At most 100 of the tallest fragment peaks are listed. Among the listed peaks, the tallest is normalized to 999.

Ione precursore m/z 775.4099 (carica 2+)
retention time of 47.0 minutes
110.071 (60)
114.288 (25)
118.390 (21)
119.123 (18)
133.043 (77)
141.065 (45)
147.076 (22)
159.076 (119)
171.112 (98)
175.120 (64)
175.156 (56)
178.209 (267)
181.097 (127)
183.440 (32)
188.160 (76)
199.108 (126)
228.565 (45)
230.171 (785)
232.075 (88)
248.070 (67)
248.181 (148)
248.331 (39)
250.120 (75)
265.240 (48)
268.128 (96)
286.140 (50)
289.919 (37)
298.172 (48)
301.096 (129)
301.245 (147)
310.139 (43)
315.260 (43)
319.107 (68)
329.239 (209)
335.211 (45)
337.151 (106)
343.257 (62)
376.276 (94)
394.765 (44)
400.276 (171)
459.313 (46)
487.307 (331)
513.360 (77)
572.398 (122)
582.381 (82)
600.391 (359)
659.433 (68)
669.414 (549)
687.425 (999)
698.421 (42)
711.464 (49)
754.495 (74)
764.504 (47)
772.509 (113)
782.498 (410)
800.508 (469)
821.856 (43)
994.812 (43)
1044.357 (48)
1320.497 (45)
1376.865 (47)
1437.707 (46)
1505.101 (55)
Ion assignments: 147.076 -> y2 +AG, 329.239 -> b1 +[+229.1629]-V, 400.276 -> b2 +A, 487.307 -> b3 +S, 600.391 -> b4 +I, 687.425 -> b5 +S, 800.508 -> b6 +L, 582.381 -> b4-18, 669.414 -> b5-18, 782.498 -> b6-18, 301.245 -> a1, 459.313 -> a3, 572.398 -> a4, 659.433 -> a5, 772.509 -> a6, 141.065 -> int AS-18, 159.076 -> int AS, 171.112 -> int PT-28, 181.097 -> int PT-18, 199.108 -> int PT, 232.075 -> int C[+57.0215]A, 248.070 -> int SC[+57.0215], 268.128 -> int PTS-18, 286.140 -> int PTS, 301.096 -> int SC[+57.0215]A-18, 319.107 -> int SC[+57.0215]A, 133.043 -> Imm-C(cam), 230.171 -> intact tag
Match: [+229.1629]-VASISLPTSC[+57.0215]ASAG
How sure: confident, 99%
Other contenders: nothing close
Modifications: a TMT 6/10/11-plex tag on the N-terminus and carbamidomethylation on C10 | Chemical formula: C62[13C]4H113N16[15N]O23S | Calculated mass: 1548.8020 Da | Precursor error: +2.1 ppm | Bonds covered: 7 of 13 | Species: Bos taurus | Cleavage: one end was not made by the enzyme | Stretches of unproven order: P7-S12, A13-G14

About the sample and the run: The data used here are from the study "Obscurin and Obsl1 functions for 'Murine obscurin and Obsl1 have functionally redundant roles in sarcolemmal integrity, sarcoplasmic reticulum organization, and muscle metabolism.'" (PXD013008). Sample species: Mus musculus. Experimental condition: run type: fraction series; material: soleus muscle. Enzyme used for proteolysis: trypsin. Acquisition details: instrument LTQ Orbitrap Elite, fragmentation HCD.